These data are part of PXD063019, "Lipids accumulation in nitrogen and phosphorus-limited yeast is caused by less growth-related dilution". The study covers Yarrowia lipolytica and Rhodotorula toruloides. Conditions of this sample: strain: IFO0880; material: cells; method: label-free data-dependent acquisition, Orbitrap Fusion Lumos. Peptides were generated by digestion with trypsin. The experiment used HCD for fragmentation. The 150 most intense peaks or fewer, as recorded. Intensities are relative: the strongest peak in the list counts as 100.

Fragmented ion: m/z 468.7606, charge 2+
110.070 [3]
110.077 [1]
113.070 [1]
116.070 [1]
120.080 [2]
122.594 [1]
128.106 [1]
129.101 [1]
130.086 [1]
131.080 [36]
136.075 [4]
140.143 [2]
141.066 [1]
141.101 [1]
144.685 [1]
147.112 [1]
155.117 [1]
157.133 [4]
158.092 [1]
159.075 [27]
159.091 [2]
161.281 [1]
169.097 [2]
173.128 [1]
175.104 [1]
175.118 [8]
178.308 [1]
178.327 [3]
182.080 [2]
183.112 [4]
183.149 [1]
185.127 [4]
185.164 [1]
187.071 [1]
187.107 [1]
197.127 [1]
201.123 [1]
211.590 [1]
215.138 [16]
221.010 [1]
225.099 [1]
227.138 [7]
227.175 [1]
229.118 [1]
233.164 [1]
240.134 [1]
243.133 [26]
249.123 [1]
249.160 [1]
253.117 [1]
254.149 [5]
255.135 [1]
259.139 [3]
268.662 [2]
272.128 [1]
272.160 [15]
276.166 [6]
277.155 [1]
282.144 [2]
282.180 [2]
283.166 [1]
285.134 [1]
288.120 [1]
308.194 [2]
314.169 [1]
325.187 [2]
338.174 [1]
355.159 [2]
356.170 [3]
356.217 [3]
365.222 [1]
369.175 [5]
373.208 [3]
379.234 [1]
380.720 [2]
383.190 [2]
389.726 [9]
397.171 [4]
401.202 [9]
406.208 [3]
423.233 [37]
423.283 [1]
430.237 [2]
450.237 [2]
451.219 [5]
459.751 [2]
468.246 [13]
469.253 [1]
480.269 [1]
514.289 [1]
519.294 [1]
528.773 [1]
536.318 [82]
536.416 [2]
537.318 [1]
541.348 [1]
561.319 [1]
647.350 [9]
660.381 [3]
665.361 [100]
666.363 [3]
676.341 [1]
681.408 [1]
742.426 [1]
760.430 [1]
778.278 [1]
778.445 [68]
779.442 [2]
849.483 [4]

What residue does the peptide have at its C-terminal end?
R (arginine).

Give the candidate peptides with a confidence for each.
SALEIFTR
Posterior probability: 0.99

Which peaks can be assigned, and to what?
665.361 y5, 536.318 y4, 778.445 y6, 423.233 y3, 131.080 a2, 159.075 b2, 243.133 int. LE, 215.138 int. LE-CO, 272.160 b3, 389.726 y6²⁺, 647.350 y5-H2O, 401.202 b4, 175.118 y1, 276.166 y2, 254.149 b3-H2O, 157.133 int. AL-CO, 185.127 int. AL, 849.483 y7, 406.208 y3-NH3, 373.208 a4, 259.139 y2-NH3, 356.217 int. LEI, 666.363 y5 M+1, 120.080 immonium F, 383.190 b4-H2O, 380.720 y6-H2O²⁺, 459.751 precursor-H2O²⁺, 268.662 y4²⁺, 779.442 y6 M+1, 314.169 int. ALE, 158.092 y1-NH3, 760.430 y6-H2O, 514.289 b5, 519.294 y4-NH3, 249.123 int. FT, 537.318 y4 M+1, 141.066 b2-H2O